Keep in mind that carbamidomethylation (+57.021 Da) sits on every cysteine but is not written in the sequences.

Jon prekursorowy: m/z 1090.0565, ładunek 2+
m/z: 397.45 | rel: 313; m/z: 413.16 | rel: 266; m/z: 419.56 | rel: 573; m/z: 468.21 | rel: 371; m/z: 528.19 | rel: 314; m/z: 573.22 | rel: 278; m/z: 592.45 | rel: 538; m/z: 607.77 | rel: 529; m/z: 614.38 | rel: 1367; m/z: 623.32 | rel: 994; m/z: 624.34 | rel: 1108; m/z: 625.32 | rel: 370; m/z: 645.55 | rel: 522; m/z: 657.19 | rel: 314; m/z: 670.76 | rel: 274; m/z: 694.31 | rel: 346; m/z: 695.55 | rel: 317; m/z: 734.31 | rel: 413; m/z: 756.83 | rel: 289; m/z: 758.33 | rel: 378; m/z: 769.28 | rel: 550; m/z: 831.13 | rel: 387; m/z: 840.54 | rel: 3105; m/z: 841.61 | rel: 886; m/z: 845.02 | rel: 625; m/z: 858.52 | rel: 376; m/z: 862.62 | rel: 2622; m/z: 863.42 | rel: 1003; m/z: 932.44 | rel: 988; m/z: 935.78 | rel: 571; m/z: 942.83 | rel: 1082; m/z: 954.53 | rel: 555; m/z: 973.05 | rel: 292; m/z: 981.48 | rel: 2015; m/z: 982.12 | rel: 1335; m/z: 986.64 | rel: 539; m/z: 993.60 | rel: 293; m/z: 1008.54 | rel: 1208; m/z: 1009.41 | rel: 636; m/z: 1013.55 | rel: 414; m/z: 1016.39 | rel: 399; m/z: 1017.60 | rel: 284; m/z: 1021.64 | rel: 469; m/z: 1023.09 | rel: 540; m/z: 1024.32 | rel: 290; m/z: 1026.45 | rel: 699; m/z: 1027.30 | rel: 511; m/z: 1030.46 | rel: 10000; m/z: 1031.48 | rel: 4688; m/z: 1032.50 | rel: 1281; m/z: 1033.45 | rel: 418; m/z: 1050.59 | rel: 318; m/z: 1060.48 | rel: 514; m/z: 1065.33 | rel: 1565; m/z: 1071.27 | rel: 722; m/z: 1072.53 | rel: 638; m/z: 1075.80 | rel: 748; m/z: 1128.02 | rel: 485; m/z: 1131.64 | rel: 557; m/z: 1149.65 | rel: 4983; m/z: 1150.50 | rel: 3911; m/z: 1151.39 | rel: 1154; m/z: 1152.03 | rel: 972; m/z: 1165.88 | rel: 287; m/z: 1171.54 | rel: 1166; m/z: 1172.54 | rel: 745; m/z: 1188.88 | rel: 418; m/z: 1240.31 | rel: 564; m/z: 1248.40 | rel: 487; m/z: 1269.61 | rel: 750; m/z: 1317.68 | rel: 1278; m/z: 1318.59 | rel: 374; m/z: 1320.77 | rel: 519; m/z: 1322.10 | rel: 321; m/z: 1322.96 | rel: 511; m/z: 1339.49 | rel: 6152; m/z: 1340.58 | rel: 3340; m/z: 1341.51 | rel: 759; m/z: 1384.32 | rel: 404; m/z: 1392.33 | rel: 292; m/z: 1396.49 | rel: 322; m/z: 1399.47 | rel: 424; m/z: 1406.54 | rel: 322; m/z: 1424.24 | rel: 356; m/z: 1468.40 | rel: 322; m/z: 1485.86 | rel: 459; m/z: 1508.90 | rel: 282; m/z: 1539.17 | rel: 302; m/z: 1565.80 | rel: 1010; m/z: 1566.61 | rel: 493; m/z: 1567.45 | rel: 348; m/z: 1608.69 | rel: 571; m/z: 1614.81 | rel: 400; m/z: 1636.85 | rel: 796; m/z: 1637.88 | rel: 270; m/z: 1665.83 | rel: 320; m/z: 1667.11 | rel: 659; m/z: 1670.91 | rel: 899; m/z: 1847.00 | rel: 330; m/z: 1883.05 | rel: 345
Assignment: AGPAPTAGAAQDPLVPEAPIDAK and a sodium ion in place of a proton (+21.982 Da), position not fixed by the fragments (0.40)
Ions assigned:
m/z 1030.46: b12
m/z 1339.49: b15
m/z 1149.65: y11
m/z 1031.48: b12 13C
m/z 1150.50: y11 13C
m/z 1340.58: b15 13C
m/z 840.54: y8
m/z 614.38: y6
m/z 1565.80: b17
m/z 623.32: b8
m/z 841.61: y8 13C
m/z 1636.85: b18
m/z 1269.61: y12-NH3
m/z 1131.64: y11-H2O
m/z 1566.61: b17 13C
m/z 1485.86: y14
m/z 694.31: b9
m/z 1883.05: y19
m/z 1847.00: b20
m/z 1637.88: b18 13C

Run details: Origin (species): Serendipita vermifera MAFF 305830. Experimental condition: method: 2D LC-MS/MS, LTQ Orbitrap. The digest was prepared with trypsin. MS2 resolution: low (0.5 m/z tolerance).